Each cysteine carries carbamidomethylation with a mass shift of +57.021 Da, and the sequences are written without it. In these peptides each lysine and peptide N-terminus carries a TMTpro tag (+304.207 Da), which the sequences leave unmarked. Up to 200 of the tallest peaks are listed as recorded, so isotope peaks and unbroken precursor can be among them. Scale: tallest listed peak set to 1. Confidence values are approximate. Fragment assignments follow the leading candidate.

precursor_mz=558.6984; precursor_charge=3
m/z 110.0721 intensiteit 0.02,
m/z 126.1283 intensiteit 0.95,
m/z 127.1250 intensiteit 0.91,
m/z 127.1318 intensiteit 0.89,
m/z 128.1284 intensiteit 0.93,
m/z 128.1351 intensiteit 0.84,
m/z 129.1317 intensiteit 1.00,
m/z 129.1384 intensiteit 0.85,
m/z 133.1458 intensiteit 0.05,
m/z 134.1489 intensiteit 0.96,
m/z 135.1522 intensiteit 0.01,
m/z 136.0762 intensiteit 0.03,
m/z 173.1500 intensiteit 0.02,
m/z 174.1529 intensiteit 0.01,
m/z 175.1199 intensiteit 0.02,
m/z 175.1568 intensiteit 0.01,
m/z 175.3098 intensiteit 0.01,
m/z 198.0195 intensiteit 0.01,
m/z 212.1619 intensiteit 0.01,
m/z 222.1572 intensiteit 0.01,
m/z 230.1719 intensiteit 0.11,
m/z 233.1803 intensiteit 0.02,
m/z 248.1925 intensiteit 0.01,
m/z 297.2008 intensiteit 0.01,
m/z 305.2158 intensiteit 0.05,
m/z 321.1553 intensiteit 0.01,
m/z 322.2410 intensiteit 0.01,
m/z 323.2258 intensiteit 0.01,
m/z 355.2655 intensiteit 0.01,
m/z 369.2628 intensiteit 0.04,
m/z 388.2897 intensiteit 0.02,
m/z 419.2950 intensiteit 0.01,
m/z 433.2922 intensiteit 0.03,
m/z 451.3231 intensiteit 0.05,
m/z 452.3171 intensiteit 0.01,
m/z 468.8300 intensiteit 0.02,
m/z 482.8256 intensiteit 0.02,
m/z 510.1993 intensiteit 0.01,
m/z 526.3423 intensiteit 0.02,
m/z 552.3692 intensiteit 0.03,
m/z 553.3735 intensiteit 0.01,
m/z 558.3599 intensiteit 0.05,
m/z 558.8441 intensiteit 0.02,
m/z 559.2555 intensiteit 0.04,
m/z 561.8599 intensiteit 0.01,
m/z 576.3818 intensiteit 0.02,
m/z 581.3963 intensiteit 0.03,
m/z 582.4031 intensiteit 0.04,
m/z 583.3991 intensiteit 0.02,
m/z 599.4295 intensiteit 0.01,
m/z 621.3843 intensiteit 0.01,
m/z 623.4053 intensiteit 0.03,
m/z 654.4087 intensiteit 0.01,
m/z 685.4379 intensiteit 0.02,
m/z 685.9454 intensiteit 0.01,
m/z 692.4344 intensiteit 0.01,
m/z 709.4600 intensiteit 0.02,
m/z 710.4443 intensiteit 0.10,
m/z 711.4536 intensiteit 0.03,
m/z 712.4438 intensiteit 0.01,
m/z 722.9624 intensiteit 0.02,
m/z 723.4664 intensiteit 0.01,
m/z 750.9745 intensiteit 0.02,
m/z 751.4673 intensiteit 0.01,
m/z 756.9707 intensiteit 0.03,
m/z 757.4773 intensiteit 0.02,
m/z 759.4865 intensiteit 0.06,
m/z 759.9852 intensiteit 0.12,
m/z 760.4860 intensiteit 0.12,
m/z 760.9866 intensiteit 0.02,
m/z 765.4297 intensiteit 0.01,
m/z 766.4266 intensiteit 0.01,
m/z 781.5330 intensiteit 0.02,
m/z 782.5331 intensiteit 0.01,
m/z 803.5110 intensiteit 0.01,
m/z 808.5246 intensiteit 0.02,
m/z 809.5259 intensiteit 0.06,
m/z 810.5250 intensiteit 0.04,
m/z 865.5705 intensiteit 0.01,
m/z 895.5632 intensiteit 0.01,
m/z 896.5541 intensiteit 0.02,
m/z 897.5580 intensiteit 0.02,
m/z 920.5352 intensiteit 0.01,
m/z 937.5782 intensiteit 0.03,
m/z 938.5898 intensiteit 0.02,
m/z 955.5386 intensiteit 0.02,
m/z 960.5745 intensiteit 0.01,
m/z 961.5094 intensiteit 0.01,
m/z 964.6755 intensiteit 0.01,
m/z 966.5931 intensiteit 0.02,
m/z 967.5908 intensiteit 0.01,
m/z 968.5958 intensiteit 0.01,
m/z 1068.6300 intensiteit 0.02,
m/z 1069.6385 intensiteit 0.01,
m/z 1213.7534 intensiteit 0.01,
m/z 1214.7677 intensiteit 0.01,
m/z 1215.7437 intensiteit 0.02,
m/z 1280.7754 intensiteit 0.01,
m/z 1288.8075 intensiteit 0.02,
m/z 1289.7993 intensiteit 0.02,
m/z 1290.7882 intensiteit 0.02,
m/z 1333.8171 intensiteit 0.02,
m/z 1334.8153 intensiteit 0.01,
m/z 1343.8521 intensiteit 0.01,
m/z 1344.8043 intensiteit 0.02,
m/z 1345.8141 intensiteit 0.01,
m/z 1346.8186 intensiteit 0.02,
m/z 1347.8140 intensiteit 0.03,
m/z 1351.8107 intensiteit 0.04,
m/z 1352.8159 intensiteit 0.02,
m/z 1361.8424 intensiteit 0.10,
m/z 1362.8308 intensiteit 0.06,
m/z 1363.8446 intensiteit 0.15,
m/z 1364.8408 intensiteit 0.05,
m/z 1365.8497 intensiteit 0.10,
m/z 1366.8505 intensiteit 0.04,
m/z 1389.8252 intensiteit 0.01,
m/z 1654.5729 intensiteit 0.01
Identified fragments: 451.32 = y1 +K, 552.37 = y2 +T, 623.41 = y3 +A, 710.44 = y4 +S, 937.58 = y6 +QV, 369.26 = b1^2 +K, 865.57 = b2 +Q, 433.29 = b2^2, 482.83 = b3^2 +V, 526.34 = b4^2 +S, 561.86 = b5^2 +A, 692.43 = y4-18, 920.54 = y6-17, 305.22 = cleaved tag, 126.13 = reporter ion, 127.13 = reporter ion, 127.13 = reporter ion, 128.13 = reporter ion, 128.14 = reporter ion, 129.13 = reporter ion, 129.14 = reporter ion, 133.15 = reporter ion, 134.15 = reporter ion, 135.15 = reporter ion, 553.37 = y2 iso1, 711.45 = y4 iso1, 938.59 = y6 iso1
Best match: KQVSATK - 99%
PTMs: only the fixed ones
Formula: C56[13C]21H135N13[15N]6O20
Theoretical neutral mass: 1673.0657 Da
Explained intensity: 78%
Neutral mass: 1673.073 Da

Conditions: Taxonomy: Mus musculus. Experimental condition: material: medial prefrontal cortex. The protease here was trypsin. Acquisition was done on Orbitrap Fusion Lumos.